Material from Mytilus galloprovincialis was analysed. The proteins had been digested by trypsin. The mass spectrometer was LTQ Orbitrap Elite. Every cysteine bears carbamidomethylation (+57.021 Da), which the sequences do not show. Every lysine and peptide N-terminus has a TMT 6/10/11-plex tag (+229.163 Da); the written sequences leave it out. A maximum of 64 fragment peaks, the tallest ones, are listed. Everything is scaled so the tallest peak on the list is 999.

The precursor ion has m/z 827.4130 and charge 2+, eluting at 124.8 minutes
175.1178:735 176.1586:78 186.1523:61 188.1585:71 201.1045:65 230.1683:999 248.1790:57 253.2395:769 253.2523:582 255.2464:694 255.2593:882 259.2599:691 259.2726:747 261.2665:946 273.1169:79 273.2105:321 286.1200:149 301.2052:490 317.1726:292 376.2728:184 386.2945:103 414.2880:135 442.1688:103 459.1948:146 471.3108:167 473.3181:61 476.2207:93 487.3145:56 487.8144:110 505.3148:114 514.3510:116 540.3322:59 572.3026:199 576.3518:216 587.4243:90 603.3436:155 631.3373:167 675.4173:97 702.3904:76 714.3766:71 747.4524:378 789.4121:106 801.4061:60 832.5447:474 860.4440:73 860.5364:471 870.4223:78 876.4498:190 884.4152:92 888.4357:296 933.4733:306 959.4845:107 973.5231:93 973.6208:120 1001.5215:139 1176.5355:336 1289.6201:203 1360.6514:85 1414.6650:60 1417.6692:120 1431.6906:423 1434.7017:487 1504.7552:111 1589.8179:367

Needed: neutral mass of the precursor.
Applying (m/z − 1.00728) × 2 yields 1652.811 Da.

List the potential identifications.
#1 ALGCM[+15.9949]SSLIWDR (0.99)

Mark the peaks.
175.1178 → y1
230.1683 → intact tag
273.1169 → y2-NH3
273.2105 → a1
301.2052 → b1
386.2945 → a2
414.2880 → b2
459.1948 → y3-NH3
471.3108 → b3
476.2207 → y3
603.3436 → a4
631.3373 → b4
702.3904 → y5
714.3766 → b5-CH4SO
789.4121 → y6
801.4061 → b6-CH4SO
876.4498 → y7
888.4357 → b7-CH4SO
959.4845 → y8-CH4SO
1001.5215 → b8-CH4SO
1176.5355 → y10-CH4SO
1289.6201 → y11-CH4SO
Looks chimeric with: KCLIPMGITSENVAEK (3+), giving y1 376.2728, y2 505.3148, y3 576.3518, y4 675.4173, b2 747.4524, b3 860.5364, b4 973.6208